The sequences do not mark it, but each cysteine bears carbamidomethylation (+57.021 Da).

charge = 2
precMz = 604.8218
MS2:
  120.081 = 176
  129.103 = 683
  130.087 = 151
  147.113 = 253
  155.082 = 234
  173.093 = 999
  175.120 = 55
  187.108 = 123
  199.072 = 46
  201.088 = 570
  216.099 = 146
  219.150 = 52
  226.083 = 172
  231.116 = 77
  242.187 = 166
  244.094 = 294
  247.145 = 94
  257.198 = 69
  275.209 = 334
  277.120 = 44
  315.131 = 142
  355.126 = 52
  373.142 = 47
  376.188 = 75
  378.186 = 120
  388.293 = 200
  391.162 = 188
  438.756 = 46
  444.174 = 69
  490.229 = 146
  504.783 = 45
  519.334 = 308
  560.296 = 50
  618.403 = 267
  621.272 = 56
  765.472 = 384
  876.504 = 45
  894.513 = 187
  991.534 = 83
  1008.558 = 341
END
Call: AENEFVMLKK
Confidence: 0.99
Mods: none | Chemical formula: C54H89N13O16S | Calculated mass: 1207.6271 Da | Error: +1.6 ppm | Bond coverage: 8 of 9 | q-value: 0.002 | Taxon: Homo sapiens | Measured neutral mass: 1207.629 Da | Cleavage: one end was not made by the enzyme
Peak annotations:
a2 173.093
y1-H2O 129.103
b2 201.088
y6 765.472
y8 1008.558
y2 275.209
y4 519.334
int. EN 244.094
y5 618.403
y1 147.113
y3 388.293
int. NEF 391.162
y7 894.513
imm. F 120.081
int. EN-H2O 226.083
int. LK 242.187
y1-NH3 130.087
int. EN-CO 216.099
int. NEFV 490.229
b3 315.131
int. FVM 378.186
int. FV 247.145
y8-NH3 991.534
int. VM 231.116
int. EFV 376.188
b4 444.174
y2-H2O 257.198
int. FV-CO 219.150
y9-H2O(2+) 560.296
y7-H2O(2+) 438.756
y7-H2O 876.504
y8(2+) 504.783
int. EF 277.120

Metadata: Sample origin: Homo sapiens. Cells grown 72 h, crosslinked with DTBP, lysed in RIPA, cell bodies washed off, adhesion complexes scraped, acetone-precipitated, in-gel trypsin digested; nanoLC-MS/MS (UltiMate 3000, Q Exactive HF, 60 min gradient), Mascot/Scaffold spectral counting. Sample conditions: material: integrin adhesion complexes from keratinocytes; time: 72 h culture; extract: DTBP-crosslinked integrin adhesion complex isolation, in-gel trypsin digestion. Enzymatic digestion was performed using trypsin. Instrument of acquisition: Q Exactive HF.